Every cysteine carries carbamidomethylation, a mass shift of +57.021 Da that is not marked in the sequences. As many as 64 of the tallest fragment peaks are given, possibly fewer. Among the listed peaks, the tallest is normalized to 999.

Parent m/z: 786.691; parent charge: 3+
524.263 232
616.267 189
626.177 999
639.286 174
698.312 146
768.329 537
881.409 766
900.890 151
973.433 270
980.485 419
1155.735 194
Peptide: QCDVLVEEFEEVIEDWYR
ID confidence: high, 90%
Modified residues: only the fixed ones
Formula: C105H152N24O36S
Monoisotopic mass: 2357.0522 Da
Share of listed intensity explained: 67%
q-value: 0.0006
Organism: Homo sapiens
Precursor neutral mass: 2357.051 Da
Order taken from the database: Q1-L5, V6-E8, F9-E11, W16-R18
Explained peaks: y3 524.263; y4 639.286; y5 768.329; y6 881.409; y7 980.485; b5 616.267; b8 973.433; b6-NH3 698.312

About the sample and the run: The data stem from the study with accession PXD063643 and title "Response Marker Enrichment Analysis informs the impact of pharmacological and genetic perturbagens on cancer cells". Sample from Homo sapiens. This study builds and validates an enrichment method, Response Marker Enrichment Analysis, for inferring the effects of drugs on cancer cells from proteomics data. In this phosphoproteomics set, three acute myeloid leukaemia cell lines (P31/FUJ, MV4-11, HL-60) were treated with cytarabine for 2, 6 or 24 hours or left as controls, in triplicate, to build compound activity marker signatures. Sample conditions: strain: MV4-11; material: acute myeloid leukaemia cell line cells; health: acute myeloid leukaemia; extract: phosphopeptide enrichment (TiO2). The protease here was trypsin. MS instrument: Q Exactive.